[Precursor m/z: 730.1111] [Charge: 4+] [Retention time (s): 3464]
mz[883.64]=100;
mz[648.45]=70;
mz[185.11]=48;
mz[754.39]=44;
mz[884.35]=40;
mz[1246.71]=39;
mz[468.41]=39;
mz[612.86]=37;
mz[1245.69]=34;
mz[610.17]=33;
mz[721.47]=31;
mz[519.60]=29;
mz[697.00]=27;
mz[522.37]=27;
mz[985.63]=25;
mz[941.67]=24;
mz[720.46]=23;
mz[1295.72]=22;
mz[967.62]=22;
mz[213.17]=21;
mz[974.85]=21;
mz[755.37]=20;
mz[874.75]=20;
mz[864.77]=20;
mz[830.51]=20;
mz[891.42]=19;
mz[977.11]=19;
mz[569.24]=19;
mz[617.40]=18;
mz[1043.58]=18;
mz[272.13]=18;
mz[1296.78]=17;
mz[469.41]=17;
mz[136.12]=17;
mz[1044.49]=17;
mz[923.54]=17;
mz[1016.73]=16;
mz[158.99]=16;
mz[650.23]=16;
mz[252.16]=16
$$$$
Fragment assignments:
immonium W 158.99
b2-H2O+ 252.16
y2+ 272.13
y4+ 468.41
y5+ 569.24
b9++ 612.86
b10++ 648.45
b11++ 697.00
y8+ or b6+ 754.39
b7+ 891.42
b16++ 967.62
b10+ 1295.72
b10+ isotope 1296.78
Sequence: RLIQQDHFWAPEEDPATEGGATPVPR
Chance of being right: 90%
Modifications: none; Calculated monoisotopic mass: 2916.4155 Da; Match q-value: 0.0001; Organism: Mus musculus; Neutral mass: 2916.415 Da

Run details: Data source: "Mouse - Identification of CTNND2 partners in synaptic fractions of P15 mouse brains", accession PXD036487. The sample was sourced from Mus musculus. The sample: strain: Swiss; material: brain synaptic membrane fraction; time: postnatal day 15. Digest: trypsin. MS2 spectra: HCD, acquired on Orbitrap Fusion. Fragment tolerance: 0.5 m/z.